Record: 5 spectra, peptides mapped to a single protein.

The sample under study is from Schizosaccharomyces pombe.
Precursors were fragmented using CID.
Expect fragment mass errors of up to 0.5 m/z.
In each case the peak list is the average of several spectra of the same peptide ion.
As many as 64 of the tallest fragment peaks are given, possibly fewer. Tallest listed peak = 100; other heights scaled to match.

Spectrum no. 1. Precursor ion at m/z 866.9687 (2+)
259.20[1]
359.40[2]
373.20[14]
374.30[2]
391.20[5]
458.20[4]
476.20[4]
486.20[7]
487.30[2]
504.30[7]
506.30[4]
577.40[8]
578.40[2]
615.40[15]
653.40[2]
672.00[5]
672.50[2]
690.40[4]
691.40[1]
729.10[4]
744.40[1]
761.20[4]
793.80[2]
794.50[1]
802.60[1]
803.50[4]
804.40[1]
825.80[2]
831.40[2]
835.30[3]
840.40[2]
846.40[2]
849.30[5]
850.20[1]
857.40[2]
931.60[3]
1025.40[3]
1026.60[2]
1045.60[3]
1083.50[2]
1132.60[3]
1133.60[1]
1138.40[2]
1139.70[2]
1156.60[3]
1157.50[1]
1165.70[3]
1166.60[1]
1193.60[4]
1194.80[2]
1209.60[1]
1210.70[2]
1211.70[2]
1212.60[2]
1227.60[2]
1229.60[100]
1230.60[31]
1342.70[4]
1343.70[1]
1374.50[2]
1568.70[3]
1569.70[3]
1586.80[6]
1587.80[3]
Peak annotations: y4 506.30, y5 +A 577.40, y6 +L 690.40, y7 +L 803.50, y8 +Q 931.60, y9 +N 1045.60, y10 +S 1132.60, y11 +P 1229.60, y11^2+ 615.40, y12 +L 1342.70, y12^2+ 672.00, y13^2+ +N 729.10, b3 +EFN 391.20, b4 +L 504.30, b10 1156.60, b11 +A 1227.60, b14 +M[+15.9949]LV 1586.80, b3-H2O 373.20, b4-H2O 486.20, b9-H2O 1025.40, b10-NH3 1139.70, b14-H2O 1568.70, a4 476.20, b3-H2O isotope 374.30, y5 isotope 578.40, y6 isotope 691.40, y7 isotope 804.40, y10 isotope 1133.60, b10 isotope 1157.50, y11 isotope 1230.60, y12 isotope 1343.70, b14 isotope 1587.80
Best candidate: EFNLPSNQLLAM[+15.9949]LVK [99%]

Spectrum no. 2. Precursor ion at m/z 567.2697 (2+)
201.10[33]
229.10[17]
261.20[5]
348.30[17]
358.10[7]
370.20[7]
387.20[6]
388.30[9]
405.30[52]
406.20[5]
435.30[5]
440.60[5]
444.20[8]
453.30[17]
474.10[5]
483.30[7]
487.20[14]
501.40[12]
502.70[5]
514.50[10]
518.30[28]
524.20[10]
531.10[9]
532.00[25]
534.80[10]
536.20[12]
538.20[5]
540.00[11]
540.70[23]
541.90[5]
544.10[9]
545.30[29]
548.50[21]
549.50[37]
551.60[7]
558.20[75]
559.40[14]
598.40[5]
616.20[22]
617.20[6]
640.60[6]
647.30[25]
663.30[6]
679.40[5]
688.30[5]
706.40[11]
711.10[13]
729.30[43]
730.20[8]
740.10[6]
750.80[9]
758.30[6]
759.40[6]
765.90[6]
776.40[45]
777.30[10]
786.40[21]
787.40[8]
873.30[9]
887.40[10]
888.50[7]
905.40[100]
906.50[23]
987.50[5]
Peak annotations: y2 +NK 261.20, y3 +S 348.30, y4 +G 405.30, y5 +L 518.30, y6 +E 647.30, y7 +E 776.40, y8 +E 905.40, y8^2+ 453.30, b2 +DI 229.10, b3 +E 358.10, b4 +E 487.20, b5 +E 616.20, b6 +L 729.30, b7 +G 786.40, b8 +S 873.30, b9 +N 987.50, y4-H2O 387.20, y8-H2O 887.40, a2 201.10, parent-H2O^2+ 558.20, y4 isotope 406.20, b5 isotope 617.20, b6 isotope 730.20, y7 isotope 777.30, b7 isotope 787.40, y8-H2O isotope 888.50, y8 isotope 906.50
Best candidate: DIEEELGSNK [99%]

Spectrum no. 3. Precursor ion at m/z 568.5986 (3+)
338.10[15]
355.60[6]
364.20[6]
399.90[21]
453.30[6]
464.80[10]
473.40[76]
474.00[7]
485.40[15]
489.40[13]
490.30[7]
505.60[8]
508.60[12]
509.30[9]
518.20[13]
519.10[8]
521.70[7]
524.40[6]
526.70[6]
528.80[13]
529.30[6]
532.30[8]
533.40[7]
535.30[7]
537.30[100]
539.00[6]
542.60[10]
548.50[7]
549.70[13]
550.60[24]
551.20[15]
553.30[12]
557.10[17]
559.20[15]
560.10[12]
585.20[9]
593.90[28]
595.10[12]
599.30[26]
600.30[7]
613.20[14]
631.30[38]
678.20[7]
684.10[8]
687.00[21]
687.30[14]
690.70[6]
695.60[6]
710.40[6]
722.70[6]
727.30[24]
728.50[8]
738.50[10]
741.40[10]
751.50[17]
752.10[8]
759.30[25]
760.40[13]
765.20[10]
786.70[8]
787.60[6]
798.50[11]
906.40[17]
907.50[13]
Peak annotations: y2 +YR 338.10, y3 +F 485.40, y4 +N 599.30, y5 +Q 727.30, y5^2+ 364.20, y6 +A 798.50, y6^2+ 399.90, y7^2+ +F 473.40, y9^2+ +GA 537.30, y10^2+ +L 593.90, y11^2+ +W 687.00, y12^2+ +E 751.50, b4 518.20, b5 +L 631.30, b7 +GA 759.30, b8 +F 906.40, b9^2+ +A 489.40, b10^2+ +Q 553.30, y5-NH3 710.40, y4 isotope 600.30, b7 isotope 760.40, b8 isotope 907.50
Best candidate: DSEWLGAFAQNFYR [99%]

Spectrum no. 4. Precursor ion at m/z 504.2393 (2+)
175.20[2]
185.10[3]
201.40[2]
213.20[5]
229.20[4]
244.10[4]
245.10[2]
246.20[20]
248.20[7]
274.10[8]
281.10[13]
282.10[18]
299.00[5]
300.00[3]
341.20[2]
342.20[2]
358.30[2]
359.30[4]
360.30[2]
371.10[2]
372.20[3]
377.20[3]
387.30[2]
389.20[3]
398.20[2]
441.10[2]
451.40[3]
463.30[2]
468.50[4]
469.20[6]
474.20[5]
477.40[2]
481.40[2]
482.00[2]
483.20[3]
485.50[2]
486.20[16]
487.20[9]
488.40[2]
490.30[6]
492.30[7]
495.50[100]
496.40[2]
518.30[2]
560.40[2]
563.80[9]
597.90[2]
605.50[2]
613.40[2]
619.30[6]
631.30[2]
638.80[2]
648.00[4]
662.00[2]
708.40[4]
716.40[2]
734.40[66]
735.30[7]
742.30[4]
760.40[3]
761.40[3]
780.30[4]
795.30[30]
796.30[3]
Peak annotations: y2 +TK 248.20, y3 +E 377.20, y4 +I 490.30, y5 +E 619.30, y6 +D 734.40, b2 +C[+57.0215]I 274.10, b3 +D 389.20, b4 +E 518.30, b5 +I 631.30, b6 +E 760.40, y6-H2O 716.40, b6-H2O 742.30, a2 246.20, parent-H2O^2+ 495.50, y6 isotope 735.30
Best candidate: C[+57.0215]IDEIETK [99%]

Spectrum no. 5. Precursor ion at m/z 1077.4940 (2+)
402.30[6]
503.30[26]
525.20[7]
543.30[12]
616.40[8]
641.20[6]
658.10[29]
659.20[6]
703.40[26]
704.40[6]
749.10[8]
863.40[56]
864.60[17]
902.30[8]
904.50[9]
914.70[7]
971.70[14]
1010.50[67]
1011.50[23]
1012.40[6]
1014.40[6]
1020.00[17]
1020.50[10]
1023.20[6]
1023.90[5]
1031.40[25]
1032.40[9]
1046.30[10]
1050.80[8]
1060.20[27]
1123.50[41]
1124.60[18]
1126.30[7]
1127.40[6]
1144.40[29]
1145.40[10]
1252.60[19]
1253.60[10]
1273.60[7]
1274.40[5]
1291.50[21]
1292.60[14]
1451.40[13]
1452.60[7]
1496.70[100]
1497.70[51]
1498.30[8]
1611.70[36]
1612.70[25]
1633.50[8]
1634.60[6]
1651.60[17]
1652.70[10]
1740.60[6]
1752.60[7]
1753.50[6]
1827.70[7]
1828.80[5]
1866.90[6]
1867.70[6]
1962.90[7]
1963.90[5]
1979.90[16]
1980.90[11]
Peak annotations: y3 +NIR 402.30, y4 +T 503.30, y5 +I 616.40, y6 +S 703.40, y7 +C[+57.0215] 863.40, y8 +F 1010.50, y9 +L 1123.50, y10 +E 1252.60, y12 +PF 1496.70, y12^2+ 749.10, y13 +D 1611.70, y15 +SE 1827.70, y16^2+ +N 971.70, y17^2+ +P 1020.00, b5 543.30, b6 +D 658.10, b8 +PF 902.30, b9 +E 1031.40, b10 +L 1144.40, b11 +F 1291.50, b12 +C[+57.0215] 1451.40, b14 +SI 1651.60, b15 +T 1752.60, b16 +N 1866.90, b17 +I 1979.90, b5-H2O 525.20, b6-NH3 641.20, b9-NH3 1014.40, b10-H2O 1126.30, b11-H2O 1273.60, b14-H2O 1633.50, b17-NH3 1962.90, b6 isotope 659.20, y6 isotope 704.40, y7 isotope 864.60, y8 isotope 1011.50, b9 isotope 1032.40, y9 isotope 1124.60, b10 isotope 1145.40, y10 isotope 1253.60, b11 isotope 1292.60, b12 isotope 1452.60, y12 isotope 1497.70, y13 isotope 1612.70, b14 isotope 1652.70, b15 isotope 1753.50, y15 isotope 1828.80, b17-NH3 isotope 1963.90, b17 isotope 1980.90
Best candidate: DPNSEDPFELFC[+57.0215]SITNIR [99%]

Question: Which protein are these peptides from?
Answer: RNA cytidine acetyltransferase (nat10, P87115).

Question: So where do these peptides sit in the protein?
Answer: DPNSEDPFELFCSITNIR (87-104), DSEWLGAFAQNFYR (758-771), EFNLPSNQLLAMLVK (886-900), CIDEIETK (908-915), DIEEELGSNK (916-925).

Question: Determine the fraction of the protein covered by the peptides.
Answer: The covered part amounts to 65 of 1033 residues (6%).